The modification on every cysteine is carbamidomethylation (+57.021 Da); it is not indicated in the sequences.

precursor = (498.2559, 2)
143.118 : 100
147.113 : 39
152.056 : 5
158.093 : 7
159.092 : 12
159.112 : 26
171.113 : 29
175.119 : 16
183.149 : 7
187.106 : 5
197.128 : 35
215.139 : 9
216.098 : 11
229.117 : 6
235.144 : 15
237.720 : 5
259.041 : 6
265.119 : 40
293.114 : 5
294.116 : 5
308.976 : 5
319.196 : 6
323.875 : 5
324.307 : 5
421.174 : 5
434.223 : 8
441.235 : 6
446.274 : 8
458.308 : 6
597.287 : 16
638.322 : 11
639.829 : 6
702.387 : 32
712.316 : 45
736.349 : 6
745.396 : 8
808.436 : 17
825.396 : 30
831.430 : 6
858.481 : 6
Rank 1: GLLDYDTAK
How sure: high, 99%
Close rivals: none close
Modified residues: none; Formula: C44H70N10O16; Precursor mass error: +0.1 ppm; Explained intensity: 45%; Bond coverage: 6 of 8; Source protein: Mitogen-activated protein kinase kinase kinase nsy-1 (nsy-1, Q21029); Protein positions: 1180-1188; Order not shown by the fragments: G1-L2, T7-A8
Fragment matches: 143.118 is a(2)+, 147.113 is y(1)+, 171.113 is b(2)+, 229.117 is internal LD, 319.196 is y(3)+, 434.223 is y(4)+, 597.287 is y(5)+, 712.316 is y(6)+, 825.396 is y(7)+

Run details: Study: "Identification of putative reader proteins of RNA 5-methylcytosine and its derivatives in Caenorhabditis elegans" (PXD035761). Origin (species): Caenorhabditis elegans. Sample details: material: whole worm lysate, RNA bait pulldown; time: gravid adult; medium: NGM plates with E. coli HB101. Proteins were subjected to digestion with trypsin. Note that the instrument was Q Exactive. Fragment m/z values are singly charged equivalents where a charge could be assigned, and as recorded otherwise.